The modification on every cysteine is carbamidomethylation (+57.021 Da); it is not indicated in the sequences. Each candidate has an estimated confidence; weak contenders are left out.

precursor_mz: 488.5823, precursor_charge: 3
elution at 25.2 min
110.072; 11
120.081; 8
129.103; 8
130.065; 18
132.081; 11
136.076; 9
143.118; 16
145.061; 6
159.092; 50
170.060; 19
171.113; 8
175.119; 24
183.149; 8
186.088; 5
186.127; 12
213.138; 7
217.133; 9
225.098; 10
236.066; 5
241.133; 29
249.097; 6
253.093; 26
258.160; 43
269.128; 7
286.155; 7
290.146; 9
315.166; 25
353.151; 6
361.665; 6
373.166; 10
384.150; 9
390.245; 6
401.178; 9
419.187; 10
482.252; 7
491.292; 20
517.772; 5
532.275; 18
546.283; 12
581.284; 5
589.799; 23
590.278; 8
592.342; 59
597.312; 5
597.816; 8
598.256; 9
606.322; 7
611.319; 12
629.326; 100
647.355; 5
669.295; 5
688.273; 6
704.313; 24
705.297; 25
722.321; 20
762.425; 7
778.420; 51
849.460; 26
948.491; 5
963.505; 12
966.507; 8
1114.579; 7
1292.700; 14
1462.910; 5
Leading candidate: QHLNNDIPLEDR
Estimated probability: 0.90
Modifications: none
Molecular formula: C61H98N20O22
Calculated mass: 1462.7165 Da
Precursor mass error: +5.9 ppm
Explained intensity: 32%
Cleavages seen: 6 of 11
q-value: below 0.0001
Protein match: Rhomboid-type serine protease (SMACR_03999, A0A8S8ZP69)
Measured neutral mass: 1462.725 Da
Fragment assignments:
629.326 y5+
315.166 y5++
705.297 b6-NH3+
704.313 b6-H2O+
175.119 y1+
722.321 b6+
532.275 y4+
611.319 y5-H2O+
110.072 Imm-H
419.187 y3+
401.178 y3-H2O+
290.146 y2+
353.151 b6-NH3++
361.665 b6++
249.097 b2-NH3+

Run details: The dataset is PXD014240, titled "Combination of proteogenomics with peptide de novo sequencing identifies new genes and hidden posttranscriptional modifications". The material is from Sordaria macrospora. Recorded for this sample: strain: R19027 (wild type); genotype: wild type; genome: PRJNA391581; material: mycelium; time: 7 days; medium: BMM liquid medium; method: trypsin digestion, pH 8. Digestion of the proteins employed trypsin.